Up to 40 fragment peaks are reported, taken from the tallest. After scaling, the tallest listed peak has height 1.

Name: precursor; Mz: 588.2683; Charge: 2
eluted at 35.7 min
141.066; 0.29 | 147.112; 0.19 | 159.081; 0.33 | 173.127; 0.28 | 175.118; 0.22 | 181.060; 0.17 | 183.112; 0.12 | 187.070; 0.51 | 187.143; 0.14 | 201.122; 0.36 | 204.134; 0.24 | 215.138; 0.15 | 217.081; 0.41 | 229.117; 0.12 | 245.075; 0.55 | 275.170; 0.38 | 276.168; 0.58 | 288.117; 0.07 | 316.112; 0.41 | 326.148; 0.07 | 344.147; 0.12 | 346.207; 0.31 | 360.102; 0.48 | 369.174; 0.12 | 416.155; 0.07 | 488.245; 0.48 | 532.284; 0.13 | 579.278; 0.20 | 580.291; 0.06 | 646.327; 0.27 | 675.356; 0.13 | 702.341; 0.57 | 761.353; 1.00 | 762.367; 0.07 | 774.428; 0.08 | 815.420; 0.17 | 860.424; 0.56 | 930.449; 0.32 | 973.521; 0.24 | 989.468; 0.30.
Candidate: ADEVDNWAAGK, 0.99
PTMs: none
Chemical formula: C50H74N14O19
Precursor mass error: -2.9 ppm
Bonds covered: 9 of 10
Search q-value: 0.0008
Measured neutral mass: 1174.522 Da
Residues the ladder does not order: A1-D2
Matched peaks: [(761.353, "y7"), (860.424, "y8"), (187.070, "b2"), (316.112, "b3"), (275.170, "y3"), (346.207, "y4"), (989.468, "y9"), (646.327, "y6"), (204.134, "y2"), (147.112, "y1"), (532.284, "y5"), (416.155, "internal DNW"), (288.117, "a3")]

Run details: organism=Arabidopsis thaliana. Digestion was done with trypsin.